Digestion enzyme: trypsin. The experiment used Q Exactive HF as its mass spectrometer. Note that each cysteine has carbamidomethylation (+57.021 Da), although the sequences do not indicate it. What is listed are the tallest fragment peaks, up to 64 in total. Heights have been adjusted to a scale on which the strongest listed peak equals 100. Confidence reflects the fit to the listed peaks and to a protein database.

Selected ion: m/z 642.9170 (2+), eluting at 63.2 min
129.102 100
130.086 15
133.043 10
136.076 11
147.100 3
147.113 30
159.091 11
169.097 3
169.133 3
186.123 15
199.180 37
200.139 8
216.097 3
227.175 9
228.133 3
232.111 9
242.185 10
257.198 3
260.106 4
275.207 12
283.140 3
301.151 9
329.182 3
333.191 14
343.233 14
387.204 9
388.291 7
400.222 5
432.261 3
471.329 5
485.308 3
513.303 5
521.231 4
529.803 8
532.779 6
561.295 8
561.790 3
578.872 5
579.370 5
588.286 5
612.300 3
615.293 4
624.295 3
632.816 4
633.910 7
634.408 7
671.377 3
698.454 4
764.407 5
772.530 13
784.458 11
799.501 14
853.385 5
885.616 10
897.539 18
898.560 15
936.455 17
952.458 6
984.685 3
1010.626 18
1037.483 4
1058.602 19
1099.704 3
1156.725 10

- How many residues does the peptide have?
  The peptide is 12 residues long.

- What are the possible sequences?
  KGDVLGTLILKK
ID confidence: 0.99
Also possible: none

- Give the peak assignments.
  y1-18 129.10
y1-17 130.09
y1 147.11
b2-17 169.10
b2 186.12
y2-18 257.20
y2 275.21
b3-18 283.14
b3 301.15
y3 388.29
b4 400.22
a5 485.31
b5 513.30
y11^2 578.87
y11^2 isotope 579.37
precursor-18^2 633.91
precursor-17^2 634.41
b7 671.38
y7 772.53
b8 784.46
y8 885.62
b9 897.54
y9 984.69
b10 1010.63
y10 1099.70
y11 1156.73
Another precursor seems to contribute: YGKGDGFGAVWK, charge 2, m/z 642.82; its peaks: y2 333.19, y3 432.26, y7 764.41, b9 853.39, y9 936.46, b10 952.46